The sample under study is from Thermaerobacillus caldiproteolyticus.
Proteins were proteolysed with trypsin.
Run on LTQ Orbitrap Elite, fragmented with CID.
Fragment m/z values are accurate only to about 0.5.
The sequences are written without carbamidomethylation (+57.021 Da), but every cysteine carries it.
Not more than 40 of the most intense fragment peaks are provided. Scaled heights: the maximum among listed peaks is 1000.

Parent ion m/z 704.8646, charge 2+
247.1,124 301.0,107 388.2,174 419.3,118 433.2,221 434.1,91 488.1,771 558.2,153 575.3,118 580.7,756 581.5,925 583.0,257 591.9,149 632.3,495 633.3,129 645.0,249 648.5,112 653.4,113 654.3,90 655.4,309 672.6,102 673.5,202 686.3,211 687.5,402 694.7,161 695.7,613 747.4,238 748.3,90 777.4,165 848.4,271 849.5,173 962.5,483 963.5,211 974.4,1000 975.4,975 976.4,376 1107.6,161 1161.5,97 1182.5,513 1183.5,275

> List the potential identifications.
#1 LIGYNTDGPGFVR 0.99

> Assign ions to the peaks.
- 419.3: a4
- 558.2: y5-NH3
- 575.3: y5
- 591.9: y11²⁺
- 632.3: y6
- 633.3: y6 isotope
- 648.5: y12²⁺
- 695.7: parent-H2O²⁺
- 747.4: y7
- 748.3: y7 isotope
- 777.4: b7
- 848.4: y8
- 849.5: y8 isotope
- 962.5: y9
- 963.5: y9 isotope
- 1107.6: a11 or y10-H2O
- 1182.5: y11
- 1183.5: y11 isotope

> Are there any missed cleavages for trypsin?
Missed sites: 0.